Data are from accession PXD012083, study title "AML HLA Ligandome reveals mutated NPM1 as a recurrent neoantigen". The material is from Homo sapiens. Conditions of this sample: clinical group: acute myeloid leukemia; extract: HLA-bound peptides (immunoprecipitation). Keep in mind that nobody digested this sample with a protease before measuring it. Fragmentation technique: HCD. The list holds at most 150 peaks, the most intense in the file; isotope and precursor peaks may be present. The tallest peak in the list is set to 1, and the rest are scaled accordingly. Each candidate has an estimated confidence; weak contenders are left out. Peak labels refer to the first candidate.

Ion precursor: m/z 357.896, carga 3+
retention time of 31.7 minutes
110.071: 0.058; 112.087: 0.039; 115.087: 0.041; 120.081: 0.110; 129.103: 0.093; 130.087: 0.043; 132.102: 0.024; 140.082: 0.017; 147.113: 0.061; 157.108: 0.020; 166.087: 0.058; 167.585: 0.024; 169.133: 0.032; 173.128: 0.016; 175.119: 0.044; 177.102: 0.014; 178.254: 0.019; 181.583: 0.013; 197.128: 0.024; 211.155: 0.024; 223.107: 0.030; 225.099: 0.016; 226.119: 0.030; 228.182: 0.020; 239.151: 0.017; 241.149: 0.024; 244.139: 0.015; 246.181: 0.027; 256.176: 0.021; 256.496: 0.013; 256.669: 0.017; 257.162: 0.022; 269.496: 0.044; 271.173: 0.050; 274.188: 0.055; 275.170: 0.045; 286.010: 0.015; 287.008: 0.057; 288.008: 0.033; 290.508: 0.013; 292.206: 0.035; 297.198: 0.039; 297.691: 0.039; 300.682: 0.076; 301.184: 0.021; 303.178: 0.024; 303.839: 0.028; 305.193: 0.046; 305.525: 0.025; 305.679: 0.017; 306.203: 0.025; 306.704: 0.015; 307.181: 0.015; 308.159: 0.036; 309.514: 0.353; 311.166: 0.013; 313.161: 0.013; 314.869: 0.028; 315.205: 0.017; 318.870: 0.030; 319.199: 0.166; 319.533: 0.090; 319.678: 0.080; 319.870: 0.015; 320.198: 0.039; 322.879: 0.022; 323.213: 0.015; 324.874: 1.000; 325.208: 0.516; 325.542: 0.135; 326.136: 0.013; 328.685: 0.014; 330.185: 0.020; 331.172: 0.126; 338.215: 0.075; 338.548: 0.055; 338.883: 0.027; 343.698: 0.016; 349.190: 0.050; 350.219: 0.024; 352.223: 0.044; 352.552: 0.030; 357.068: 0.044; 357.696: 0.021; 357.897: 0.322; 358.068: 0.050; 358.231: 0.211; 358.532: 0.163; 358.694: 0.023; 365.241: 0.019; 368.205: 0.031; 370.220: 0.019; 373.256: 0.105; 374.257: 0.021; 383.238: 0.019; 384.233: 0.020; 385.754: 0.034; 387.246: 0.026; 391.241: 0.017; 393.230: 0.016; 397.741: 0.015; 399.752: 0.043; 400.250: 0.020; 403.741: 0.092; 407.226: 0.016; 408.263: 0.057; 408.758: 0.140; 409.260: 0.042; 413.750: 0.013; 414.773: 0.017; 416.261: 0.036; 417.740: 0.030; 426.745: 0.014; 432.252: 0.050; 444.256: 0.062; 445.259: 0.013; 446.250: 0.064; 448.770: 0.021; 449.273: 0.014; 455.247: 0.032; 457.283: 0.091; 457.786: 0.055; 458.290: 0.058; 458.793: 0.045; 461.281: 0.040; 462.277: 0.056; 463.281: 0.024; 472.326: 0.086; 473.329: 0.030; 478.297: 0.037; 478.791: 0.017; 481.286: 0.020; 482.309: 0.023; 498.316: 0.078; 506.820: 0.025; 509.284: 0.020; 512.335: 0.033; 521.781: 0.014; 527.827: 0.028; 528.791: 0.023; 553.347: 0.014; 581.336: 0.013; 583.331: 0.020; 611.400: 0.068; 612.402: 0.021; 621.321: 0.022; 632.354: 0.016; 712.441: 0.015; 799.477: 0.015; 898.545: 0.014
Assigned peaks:
112.087	R-NH3 immonium
166.087	b3²⁺
244.139	b2
256.176	y2-H2O
257.162	y2-NH3
274.188	y2
300.682	b5²⁺
301.184	b5²⁺ iso1
303.178	a3
306.203	y5-NH3²⁺
306.704	y5-NH3²⁺ iso1
313.161	b3-H2O
331.172	b3
350.219	b6²⁺
352.223	prec-NH3³⁺
357.897	prec³⁺
358.231	prec³⁺ iso1
373.256	y3
374.257	y3 iso1
391.241	b7-NH3²⁺
399.752	b7²⁺
400.250	b7²⁺ iso1
414.773	y7²⁺
416.261	a4
444.256	b4
445.259	b4 iso1
472.326	y4
473.329	y4 iso1
583.331	b5-NH3
611.400	y5-NH3
612.402	y5-NH3 iso1
898.545	y8-NH3
Proposed peptide: RSSIRVVRV, probability 99%
Mods: none
Elemental formula: C45H86N18O12
Cleavages seen: 6 of 8
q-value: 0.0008
Organism: Homo sapiens